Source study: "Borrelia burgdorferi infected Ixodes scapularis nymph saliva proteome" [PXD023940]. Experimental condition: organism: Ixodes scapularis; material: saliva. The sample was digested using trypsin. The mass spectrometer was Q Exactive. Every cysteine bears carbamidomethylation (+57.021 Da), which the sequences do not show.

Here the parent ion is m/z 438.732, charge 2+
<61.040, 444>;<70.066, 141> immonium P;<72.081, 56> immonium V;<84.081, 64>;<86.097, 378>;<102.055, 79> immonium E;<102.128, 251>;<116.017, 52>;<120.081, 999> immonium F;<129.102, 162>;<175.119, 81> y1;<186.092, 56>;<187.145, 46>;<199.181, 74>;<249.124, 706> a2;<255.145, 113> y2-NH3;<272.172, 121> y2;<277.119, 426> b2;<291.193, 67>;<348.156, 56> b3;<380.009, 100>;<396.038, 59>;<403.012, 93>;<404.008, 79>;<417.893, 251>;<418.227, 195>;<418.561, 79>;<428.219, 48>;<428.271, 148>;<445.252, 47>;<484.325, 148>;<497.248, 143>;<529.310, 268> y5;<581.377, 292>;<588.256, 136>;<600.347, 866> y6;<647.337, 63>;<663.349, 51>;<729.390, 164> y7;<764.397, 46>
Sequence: FEATGVPR
Match confidence: 99%
PTMs: none; Bonds covered: 5 of 7; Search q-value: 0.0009; Protein: Putative cytotoxin-like protein (A0A4D5RT89); Species: Ixodes scapularis; Observed mass: 875.449 Da; Order not shown by the fragments: T4-V6